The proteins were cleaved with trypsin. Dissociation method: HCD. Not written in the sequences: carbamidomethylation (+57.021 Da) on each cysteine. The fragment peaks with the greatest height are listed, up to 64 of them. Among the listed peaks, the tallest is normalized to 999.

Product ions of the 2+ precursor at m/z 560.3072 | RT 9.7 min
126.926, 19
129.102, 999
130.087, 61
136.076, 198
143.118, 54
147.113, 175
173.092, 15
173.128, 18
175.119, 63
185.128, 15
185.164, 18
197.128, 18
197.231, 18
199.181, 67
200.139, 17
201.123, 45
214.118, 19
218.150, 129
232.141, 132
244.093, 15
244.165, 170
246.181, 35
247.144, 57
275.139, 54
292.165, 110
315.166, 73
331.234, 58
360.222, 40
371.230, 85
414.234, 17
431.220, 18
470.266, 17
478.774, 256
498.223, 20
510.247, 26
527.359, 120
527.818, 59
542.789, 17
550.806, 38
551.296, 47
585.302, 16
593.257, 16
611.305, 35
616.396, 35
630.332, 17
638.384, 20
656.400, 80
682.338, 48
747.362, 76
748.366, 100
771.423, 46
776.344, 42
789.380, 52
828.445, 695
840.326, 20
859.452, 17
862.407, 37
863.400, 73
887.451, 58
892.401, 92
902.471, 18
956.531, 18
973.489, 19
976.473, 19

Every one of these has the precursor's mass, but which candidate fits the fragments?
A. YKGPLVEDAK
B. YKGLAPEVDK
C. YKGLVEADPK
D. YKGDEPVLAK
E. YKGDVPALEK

The peptide is YKGDEPVLAK (D). Matches among the b and y ions: 9 for A, 7 for B, 8 for C, 14 for D and 8 for E.

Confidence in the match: 0.99
Peak assignments: y_1-18 = 129.102, y_1-17 = 130.087, imm. Y = 136.076, y_1 = 147.113, LA internal = 185.128, PV internal = 197.128, y_2-18 = 200.139, y_2-17 = 201.123, y_2 = 218.150, b_2-17 = 275.139, b_2 = 292.165, y_3 = 331.234, y_9-17^2+ = 470.266, y_9^2+ = 478.774, y_5 = 527.359, precursor-18^2+ = 551.296, b_5 = 593.257, y_6-18 = 638.384, y_6 = 656.400, y_7 = 771.423, b_7 = 789.380, y_8 = 828.445, b_8 = 902.471, y_9 = 956.531, b_9 = 973.489